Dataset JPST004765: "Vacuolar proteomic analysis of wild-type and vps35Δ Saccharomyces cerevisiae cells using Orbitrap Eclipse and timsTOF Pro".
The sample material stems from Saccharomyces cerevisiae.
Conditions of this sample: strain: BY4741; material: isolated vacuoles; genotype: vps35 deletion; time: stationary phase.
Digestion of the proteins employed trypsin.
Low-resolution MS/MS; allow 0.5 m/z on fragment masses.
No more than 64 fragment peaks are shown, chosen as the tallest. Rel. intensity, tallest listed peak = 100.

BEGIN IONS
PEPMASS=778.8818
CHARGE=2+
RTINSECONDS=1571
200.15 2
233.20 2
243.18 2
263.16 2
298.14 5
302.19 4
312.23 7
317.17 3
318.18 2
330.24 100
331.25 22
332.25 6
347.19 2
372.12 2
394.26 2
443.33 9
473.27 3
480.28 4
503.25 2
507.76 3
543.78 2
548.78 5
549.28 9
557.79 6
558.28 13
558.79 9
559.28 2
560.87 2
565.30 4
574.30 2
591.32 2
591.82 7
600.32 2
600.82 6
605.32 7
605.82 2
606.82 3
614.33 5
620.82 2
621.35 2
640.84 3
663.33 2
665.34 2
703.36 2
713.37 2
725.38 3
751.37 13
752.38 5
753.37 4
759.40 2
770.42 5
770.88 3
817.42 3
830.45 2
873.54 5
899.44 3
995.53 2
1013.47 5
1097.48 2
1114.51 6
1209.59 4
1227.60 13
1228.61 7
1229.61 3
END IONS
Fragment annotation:
* 233.20 = y2
* 298.14 = b2
* 312.23 = y3-H2O
* 330.24 = y3
* 443.33 = y4
* 480.28 = a4
* 565.30 = b5
* 751.37 = b6
* 752.38 = b6 M+1
* 995.53 = b8-H2O
* 1013.47 = b8
* 1114.51 = b9
* 1209.59 = b10-H2O
* 1227.60 = b10
* 1228.61 = b10 M+1
Candidates, best first:
  C[Carbamidomethyl]HPLGWFDTLPTL 0.99
Modified residues: carbamidomethylation on C1
Formula: C73H105N17O19S
Monoisotopic mass: 1555.7493 Da
Precursor mass error: -0.2 ppm
Intensity explained: 49%
Cleavages seen: 7 of 12
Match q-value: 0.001
Protein match: V-type proton ATPase subunit d (VMA6, P32366)
Location: 127-139
Cleavage: one end was not made by the enzyme
Order not fixed by the main ion series: C1-H2, P3-G5, F7-D8, T12-L13